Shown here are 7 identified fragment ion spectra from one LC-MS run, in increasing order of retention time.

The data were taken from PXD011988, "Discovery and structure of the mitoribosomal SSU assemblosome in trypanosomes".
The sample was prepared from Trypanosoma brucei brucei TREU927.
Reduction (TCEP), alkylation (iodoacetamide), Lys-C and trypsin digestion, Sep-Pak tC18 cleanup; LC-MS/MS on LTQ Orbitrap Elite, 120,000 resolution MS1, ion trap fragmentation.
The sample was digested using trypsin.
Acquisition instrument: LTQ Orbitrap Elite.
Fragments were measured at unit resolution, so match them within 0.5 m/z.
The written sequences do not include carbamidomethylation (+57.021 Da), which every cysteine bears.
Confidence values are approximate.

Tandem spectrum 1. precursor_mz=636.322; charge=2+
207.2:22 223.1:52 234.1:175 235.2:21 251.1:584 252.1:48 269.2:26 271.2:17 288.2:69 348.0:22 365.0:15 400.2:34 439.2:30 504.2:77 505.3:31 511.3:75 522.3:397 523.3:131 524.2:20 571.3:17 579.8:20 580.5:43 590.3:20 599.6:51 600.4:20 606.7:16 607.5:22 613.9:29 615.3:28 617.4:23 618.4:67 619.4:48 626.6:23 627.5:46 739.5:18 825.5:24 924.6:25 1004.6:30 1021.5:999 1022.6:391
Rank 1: LHPVYEASNNK, 98%
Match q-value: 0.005
Peaks accounted for:
m/z 1021.5: y9
m/z 251.1: b2
m/z 1022.6: y9 iso1
m/z 234.1: b2-NH3
m/z 511.3: y9++
m/z 223.1: a2
m/z 627.5: prec-H2O++
m/z 1004.6: y9-NH3
m/z 924.6: y8
m/z 825.5: y7
m/z 739.5: b6

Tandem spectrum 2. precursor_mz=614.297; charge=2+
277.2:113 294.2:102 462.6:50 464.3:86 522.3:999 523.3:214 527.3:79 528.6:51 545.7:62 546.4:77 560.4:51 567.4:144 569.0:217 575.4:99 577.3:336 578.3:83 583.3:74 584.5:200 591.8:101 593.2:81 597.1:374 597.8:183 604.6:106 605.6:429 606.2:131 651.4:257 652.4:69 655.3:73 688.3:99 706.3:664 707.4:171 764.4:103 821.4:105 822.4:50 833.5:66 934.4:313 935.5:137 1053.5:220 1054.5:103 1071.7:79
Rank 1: HRLDEICER, 99%
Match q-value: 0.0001
Peaks accounted for:
m/z 522.3: b4
m/z 706.3: y5
m/z 605.6: prec-H2O++
m/z 577.3: y4
m/z 934.4: y7
m/z 651.4: b5
m/z 1053.5: b8
m/z 523.3: b4 iso1
m/z 707.4: y5 iso1
m/z 935.5: y7 iso1
m/z 606.2: prec-NH3++
m/z 277.2: b2-NH3
m/z 821.4: y6
m/z 764.4: b6
m/z 1054.5: b8 iso1
m/z 294.2: b2
m/z 688.3: y5-H2O
m/z 464.3: y3
m/z 578.3: y4 iso1
m/z 527.3: b8++
m/z 652.4: b5 iso1
m/z 545.7: y8++
m/z 822.4: y6 iso1

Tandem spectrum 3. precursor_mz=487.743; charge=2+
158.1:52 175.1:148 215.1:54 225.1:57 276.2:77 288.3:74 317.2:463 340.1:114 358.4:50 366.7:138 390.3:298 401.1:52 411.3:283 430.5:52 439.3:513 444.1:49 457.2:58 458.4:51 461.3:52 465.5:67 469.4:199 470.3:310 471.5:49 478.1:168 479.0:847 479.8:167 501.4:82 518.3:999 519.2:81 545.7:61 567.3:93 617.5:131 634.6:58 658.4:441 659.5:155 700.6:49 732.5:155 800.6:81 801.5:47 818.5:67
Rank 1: ELDVQNEK, 99%
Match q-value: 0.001
Peaks accounted for:
m/z 518.3: y4
m/z 479.0: prec-H2O++
m/z 439.3: b4-H2O
m/z 390.3: y3
m/z 732.5: y6
m/z 366.7: y6++
m/z 617.5: y5
m/z 340.1: b3-H2O
m/z 567.3: b5-H2O
m/z 501.4: y4-NH3
m/z 519.2: y4 iso1
m/z 276.2: y2
m/z 457.2: b4
m/z 225.1: b2-H2O
m/z 215.1: a2

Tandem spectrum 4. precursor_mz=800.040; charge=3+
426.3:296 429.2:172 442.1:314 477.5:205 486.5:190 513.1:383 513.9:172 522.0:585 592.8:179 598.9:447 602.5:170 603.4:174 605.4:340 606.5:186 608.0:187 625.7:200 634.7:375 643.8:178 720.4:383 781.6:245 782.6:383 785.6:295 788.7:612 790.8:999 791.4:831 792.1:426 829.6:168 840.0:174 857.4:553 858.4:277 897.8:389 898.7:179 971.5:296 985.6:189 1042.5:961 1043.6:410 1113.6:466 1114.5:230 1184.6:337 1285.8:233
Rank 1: RSGNTSPEAAAATAAGQHDNTTGGR, 90%
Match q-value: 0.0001
Peaks accounted for:
m/z 1042.5: y10 or b11
m/z 522.0: b11++ or y10++
m/z 857.4: y8
m/z 1113.6: y11 or b12
m/z 598.9: b19+++ or b13-H2O++
m/z 897.8: b19++
m/z 720.4: y7
m/z 605.4: y6
m/z 1184.6: y12
m/z 971.5: b10
m/z 785.6: y17++
m/z 858.4: y8 iso1
m/z 1285.8: b14 or y13
m/z 486.5: b10++
m/z 985.6: y9
m/z 608.0: b13++
m/z 592.8: y12++
m/z 840.0: b18++
m/z 603.4: b6
m/z 429.2: y8++ or y13+++
m/z 829.6: b8

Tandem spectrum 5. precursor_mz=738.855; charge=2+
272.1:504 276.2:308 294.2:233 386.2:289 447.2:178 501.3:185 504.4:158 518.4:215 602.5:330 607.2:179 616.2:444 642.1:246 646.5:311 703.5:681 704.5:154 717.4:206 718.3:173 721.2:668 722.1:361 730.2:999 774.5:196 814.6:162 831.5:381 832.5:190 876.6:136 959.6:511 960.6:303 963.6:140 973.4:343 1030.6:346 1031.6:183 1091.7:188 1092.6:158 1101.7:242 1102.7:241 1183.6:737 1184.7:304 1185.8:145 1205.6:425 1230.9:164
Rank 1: FVEAAQQTTDNPR, 99%
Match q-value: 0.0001
Peaks accounted for:
m/z 730.2: prec-H2O++
m/z 703.5: y6
m/z 959.6: y8
m/z 272.1: y2
m/z 616.2: y11++
m/z 1205.6: b11
m/z 831.5: y7
m/z 1030.6: y9
m/z 602.5: y5
m/z 646.5: b6
m/z 960.6: y8 iso1
m/z 386.2: y3
m/z 1101.7: y10
m/z 518.4: b5
m/z 774.5: b7
m/z 832.5: y7 iso1
m/z 1091.7: b10
m/z 501.3: y4
m/z 1031.6: y9 iso1
m/z 447.2: b4
m/z 1230.9: y11
m/z 1092.6: b10 iso1
m/z 704.5: y6 iso1

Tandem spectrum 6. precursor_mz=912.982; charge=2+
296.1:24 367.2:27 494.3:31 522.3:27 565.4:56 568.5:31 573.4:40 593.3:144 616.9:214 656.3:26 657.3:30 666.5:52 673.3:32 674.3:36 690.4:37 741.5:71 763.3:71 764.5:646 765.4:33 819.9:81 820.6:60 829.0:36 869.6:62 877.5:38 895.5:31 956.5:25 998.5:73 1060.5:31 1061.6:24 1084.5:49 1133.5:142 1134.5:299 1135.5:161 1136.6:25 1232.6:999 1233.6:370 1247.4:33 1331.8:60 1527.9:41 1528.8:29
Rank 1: APEPVVPHEQPQEVLR, 99%
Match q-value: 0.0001
Peaks accounted for:
m/z 1232.6: y10
m/z 764.5: y13++
m/z 1233.6: y10 iso1
m/z 616.9: y10++
m/z 593.3: b6
m/z 819.9: y14-H2O++
m/z 998.5: y8
m/z 741.5: y6
m/z 869.6: y7
m/z 1331.8: y11
m/z 565.4: a6
m/z 666.5: y11++
m/z 1084.5: b10
m/z 1527.9: y13
m/z 877.5: y15++
m/z 690.4: b7
m/z 829.0: y14++
m/z 673.3: b7-NH3
m/z 568.5: y9++
m/z 494.3: b5
m/z 1528.8: y13 iso1
m/z 367.2: a4
m/z 956.5: b9

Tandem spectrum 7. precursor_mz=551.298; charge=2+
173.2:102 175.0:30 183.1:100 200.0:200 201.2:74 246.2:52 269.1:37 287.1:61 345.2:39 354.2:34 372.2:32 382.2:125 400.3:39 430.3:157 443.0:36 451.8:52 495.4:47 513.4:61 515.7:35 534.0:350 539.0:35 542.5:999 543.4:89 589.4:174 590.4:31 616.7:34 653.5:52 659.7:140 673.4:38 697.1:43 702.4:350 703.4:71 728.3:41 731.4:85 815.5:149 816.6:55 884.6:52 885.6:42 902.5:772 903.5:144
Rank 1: AQSILDEVAR, 99%
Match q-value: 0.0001
Peaks accounted for:
m/z 542.5: prec-H2O++
m/z 902.5: y8
m/z 702.4: y6
m/z 200.0: b2
m/z 589.4: y5
m/z 815.5: y7
m/z 903.5: y8 iso1
m/z 382.2: b4-H2O
m/z 183.1: b2-NH3
m/z 703.4: y6 iso1
m/z 287.1: b3
m/z 513.4: b5
m/z 816.6: y7 iso1
m/z 884.6: y8-H2O
m/z 451.8: y8++
m/z 246.2: y2
m/z 495.4: b5-H2O
m/z 400.3: b4
m/z 345.2: y3
m/z 269.1: b3-H2O
m/z 372.2: a4
m/z 590.4: y5 iso1